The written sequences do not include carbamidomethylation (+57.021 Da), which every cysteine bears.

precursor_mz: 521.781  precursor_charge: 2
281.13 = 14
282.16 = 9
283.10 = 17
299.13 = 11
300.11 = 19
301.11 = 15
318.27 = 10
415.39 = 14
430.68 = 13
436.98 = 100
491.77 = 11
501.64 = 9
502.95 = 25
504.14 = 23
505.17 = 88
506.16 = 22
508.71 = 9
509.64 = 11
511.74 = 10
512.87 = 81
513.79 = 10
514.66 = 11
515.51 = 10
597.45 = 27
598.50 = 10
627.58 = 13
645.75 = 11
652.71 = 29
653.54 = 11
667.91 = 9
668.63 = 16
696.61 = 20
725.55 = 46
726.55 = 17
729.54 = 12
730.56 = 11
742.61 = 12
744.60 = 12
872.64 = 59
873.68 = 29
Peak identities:
y8^2 436.98
prec-H2O^2 512.87
y8 872.64
y7 725.55
y8+i 873.68
y5 597.45
y7+i 726.55
y6 668.63
y5+i 598.50
b3 318.27
ID: GIFGAYTVSK - 0.90
Modified residues: none; Theoretical neutral mass: 1041.5495 Da; Measured neutral mass: 1041.547 Da; Residues the ladder does not order: G1-I2, Y6-K10

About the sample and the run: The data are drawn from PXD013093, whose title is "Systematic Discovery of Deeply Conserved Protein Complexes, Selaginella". The sample under study is from Selaginella moellendorffii. Cleavage enzyme: trypsin. MS/MS acquired on Orbitrap Fusion Lumos. Low-resolution MS/MS; allow 0.5 m/z on fragment masses.